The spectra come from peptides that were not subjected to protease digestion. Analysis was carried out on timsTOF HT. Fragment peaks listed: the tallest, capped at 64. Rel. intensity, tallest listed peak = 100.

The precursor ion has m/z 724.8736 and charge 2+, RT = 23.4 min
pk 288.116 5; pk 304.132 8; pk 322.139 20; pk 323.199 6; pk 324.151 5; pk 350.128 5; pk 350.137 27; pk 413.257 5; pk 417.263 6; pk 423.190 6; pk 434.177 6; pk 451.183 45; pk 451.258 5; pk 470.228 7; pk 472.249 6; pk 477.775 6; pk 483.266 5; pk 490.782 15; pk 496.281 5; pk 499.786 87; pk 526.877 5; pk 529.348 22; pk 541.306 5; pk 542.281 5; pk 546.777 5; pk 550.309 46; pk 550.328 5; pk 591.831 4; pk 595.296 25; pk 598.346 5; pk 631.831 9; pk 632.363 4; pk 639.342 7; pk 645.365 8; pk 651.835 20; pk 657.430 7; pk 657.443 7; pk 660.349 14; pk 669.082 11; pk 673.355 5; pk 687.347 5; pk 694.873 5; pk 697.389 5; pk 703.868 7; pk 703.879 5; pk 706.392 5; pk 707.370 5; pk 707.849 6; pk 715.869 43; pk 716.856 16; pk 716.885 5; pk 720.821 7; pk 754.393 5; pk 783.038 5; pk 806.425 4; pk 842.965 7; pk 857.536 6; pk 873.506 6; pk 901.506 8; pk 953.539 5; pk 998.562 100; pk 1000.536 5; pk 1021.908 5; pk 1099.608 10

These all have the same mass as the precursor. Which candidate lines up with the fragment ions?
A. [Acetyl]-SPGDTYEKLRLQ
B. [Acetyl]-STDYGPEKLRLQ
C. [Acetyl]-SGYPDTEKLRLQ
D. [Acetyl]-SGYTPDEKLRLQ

D = [Acetyl]-SGYTPDEKLRLQ.

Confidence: 99%
Annotated peaks:
529.348  y4
657.443  y5 +K
901.506  y7 +DE
451.258  y7++
998.562  y8 +P
499.786  y8++
1099.608  y9 +T
550.309  y9++
631.831  y10++ +Y
660.349  y11++ +G
350.137  b3 +[Acetyl]-SGY
451.183  b4 +T
595.296  b10++
651.835  b11++ +L
490.782  y8-H2O++
541.306  y9-H2O++
322.139  a3
423.190  a4
715.869  precursor-H2O++
470.228  PDEK internal